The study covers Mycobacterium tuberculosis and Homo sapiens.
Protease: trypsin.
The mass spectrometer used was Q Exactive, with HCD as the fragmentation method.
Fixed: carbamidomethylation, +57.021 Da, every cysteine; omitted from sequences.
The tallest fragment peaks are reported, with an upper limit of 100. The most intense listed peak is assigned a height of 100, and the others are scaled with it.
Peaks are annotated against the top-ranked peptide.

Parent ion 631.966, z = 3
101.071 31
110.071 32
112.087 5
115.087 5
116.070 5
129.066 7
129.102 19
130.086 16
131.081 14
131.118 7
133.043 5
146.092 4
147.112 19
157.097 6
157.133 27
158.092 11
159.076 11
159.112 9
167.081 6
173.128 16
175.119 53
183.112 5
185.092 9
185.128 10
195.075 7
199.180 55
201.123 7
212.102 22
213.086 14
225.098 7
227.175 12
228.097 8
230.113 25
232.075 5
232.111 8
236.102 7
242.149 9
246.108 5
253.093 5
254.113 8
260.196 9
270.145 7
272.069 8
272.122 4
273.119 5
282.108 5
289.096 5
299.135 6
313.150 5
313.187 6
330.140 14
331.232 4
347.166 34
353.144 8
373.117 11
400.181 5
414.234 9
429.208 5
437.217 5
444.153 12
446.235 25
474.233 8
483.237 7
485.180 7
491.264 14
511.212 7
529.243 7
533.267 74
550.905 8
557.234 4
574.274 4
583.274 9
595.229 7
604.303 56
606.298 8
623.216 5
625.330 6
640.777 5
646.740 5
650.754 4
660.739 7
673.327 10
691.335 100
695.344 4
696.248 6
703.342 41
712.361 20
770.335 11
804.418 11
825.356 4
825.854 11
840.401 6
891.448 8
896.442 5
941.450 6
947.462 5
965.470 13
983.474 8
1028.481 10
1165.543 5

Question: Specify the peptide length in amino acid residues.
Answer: Its length is 16 residues.

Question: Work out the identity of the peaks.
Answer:
y1 +K 147.112
y2 +L 260.196
y3 +A 331.232
y4 +C 491.264
y6 +PD 703.342
y7 +H 840.401
y8 +T 941.450
y9 +S 1028.481
y10 +H 1165.543
y10^2+ 583.274
y13^2+ +CVD 770.335
b2 +LL 227.175
y1-18 129.102
y1-17 130.086
y4-17 474.233
y14-18^2+ 825.356
y14-17^2+ 825.854
a2 199.180
int(PDC) 373.117
int(PDCA) 444.153
int(PDCAL) 557.234
Q immonium 101.071
H immonium 110.071
C(cam) immonium 133.043

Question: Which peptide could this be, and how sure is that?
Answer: LLQCVDHSTHPDCALK
ID confidence: 99%